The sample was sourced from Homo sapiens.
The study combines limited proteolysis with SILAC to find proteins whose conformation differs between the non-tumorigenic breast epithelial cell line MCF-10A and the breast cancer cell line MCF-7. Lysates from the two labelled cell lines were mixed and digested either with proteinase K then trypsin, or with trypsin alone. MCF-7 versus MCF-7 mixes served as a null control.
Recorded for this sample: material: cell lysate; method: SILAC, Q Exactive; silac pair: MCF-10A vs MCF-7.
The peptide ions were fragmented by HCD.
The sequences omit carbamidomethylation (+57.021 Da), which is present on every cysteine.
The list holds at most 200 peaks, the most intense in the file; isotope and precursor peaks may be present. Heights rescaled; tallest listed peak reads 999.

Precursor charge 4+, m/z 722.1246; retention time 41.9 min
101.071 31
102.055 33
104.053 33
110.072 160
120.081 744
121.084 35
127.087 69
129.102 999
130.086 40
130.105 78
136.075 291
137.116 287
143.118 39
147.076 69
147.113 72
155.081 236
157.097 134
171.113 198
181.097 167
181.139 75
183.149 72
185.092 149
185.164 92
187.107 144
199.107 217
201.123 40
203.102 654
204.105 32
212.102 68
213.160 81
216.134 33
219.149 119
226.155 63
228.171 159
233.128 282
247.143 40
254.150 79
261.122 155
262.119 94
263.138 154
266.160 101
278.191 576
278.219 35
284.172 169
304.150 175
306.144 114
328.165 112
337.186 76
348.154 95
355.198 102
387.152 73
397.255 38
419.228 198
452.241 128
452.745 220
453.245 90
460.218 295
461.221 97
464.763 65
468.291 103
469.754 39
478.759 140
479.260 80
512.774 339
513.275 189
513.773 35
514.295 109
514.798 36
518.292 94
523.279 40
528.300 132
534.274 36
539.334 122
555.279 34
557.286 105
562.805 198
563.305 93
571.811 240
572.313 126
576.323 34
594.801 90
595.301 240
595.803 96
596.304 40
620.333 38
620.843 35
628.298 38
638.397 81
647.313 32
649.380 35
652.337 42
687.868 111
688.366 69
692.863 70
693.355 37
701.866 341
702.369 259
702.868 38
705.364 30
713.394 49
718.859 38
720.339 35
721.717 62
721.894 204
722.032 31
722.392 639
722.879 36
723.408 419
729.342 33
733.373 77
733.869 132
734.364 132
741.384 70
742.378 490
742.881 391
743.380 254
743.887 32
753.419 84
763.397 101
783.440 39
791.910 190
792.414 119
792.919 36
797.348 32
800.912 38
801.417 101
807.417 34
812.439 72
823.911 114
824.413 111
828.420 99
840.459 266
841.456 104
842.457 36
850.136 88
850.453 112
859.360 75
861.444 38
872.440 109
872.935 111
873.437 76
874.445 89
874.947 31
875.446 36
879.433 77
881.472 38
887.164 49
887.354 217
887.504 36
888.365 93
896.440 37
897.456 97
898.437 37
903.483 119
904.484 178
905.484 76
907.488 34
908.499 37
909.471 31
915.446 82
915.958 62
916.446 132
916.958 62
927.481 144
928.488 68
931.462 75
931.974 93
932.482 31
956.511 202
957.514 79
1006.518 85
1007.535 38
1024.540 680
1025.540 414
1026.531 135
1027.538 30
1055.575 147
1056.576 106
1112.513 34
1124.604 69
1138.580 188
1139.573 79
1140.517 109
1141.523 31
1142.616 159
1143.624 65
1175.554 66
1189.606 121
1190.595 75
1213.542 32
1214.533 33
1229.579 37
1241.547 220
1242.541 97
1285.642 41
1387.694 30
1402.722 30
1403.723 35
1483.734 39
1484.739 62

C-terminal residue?
That is lysine (K).

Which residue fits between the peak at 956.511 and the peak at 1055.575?
The distance between the peaks is 99.064, which fits the residue mass of valine (V), 99.068.

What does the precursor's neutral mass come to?
2884.469 Da = 4 × (m/z − 1.00728).

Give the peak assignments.
imm H 110.072 | imm F 120.081 | imm F+i 121.084 | y(1)-H2O 129.102 | y(1)-NH3 130.086 | y(1)-H2O+i 130.105 | imm Y 136.075 | y(1) 147.113 | internal GGP 212.102 | b(2) 228.171 | y(2)-H2O 266.160 | y(2) 284.172 | internal SPY 348.154 | internal AVSP 355.198 | internal PSSD 387.152 | y(3) 397.255 | internal PTFN 460.218 | internal PTFN+i 461.221 | y(4) 468.291 | b(11)-H2O(2+) 469.754 | b(11)(2+) 478.759 | b(11)(2+)+i 479.260 | y(10)(2+) 512.774 | y(10)(2+)+i 513.275 | y(10)(2+)+2i 513.773 | b(12)(2+) 528.300 | b(17)(3+) 534.274 | y(5) 539.334 | b(13)-H2O(2+) 562.805 | b(13)-H2O(2+)+i 563.305 | b(13)(2+) 571.811 | b(13)(2+)+i 572.313 | b(14)(2+) 620.333 | y(6) 638.397 | b(15)-H2O(2+) 692.863 | b(15)-NH3(2+) 693.355 | b(15)(2+) 701.866 | b(15)(2+)+i 702.369 | b(15)(2+)+2i 702.868 | y(14)-H2O(2+) 733.373 | y(14)-NH3(2+) 733.869 | y(14)-NH3(2+)+i 734.364 | b(16)-H2O(2+) 741.384 | y(14)(2+) 742.378 | y(14)(2+)+i 742.881 | y(14)(2+)+2i 743.380 | y(14)(2+)+3i 743.887 | y(7) 753.419 | b(17)-H2O(2+) 791.910 | b(17)-H2O(2+)+i 792.414 | b(17)-H2O(2+)+2i 792.919 | b(17)(2+) 800.912 | y(15)(2+) 823.911 | y(15)(2+)+i 824.413 | y(8) 840.459 | y(8)+i 841.456 | y(8)+2i 842.457 | y(16)(2+) 872.440 | y(16)(2+)+i 872.935 | y(16)(2+)+2i 873.437 | b(18)(2+) 874.445 | b(18)(2+)+i 874.947 | b(18)(2+)+2i 875.446 | y(9)-H2O 909.471 | y(9) 927.481 | y(9)+i 928.488 | b(19)(2+) 931.462 | b(11) 956.511 | b(11)+i 957.514 | y(10)-H2O 1006.518 | y(10) 1024.540 | y(10)+i 1025.540 | b(12) 1055.575 | b(12)+i 1056.576 | b(13)-H2O 1124.604 | y(11) 1138.580 | y(11)+i 1139.573 | b(13) 1142.616 | b(13)+i 1143.624 | y(12) 1285.642 | b(15) 1402.722 | b(15)+i 1403.723 | y(14) 1483.734 | y(14)+i 1484.739

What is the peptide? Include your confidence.
VKSSKGGPGSAVSPYPTFNPSSDVAALHK
Assignment confidence: 99%
Close rivals: n/a

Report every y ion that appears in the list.
y1, y2, y3, y4, y5, y6, y7, y8, y9, y10, y11, y12, y14, y15 and y16.

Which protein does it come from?
Annexin A1 (ANXA1, P04083), residues 25 to 53.

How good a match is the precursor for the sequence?
A theoretical m/z of 722.1253 puts the error at -0.9 ppm.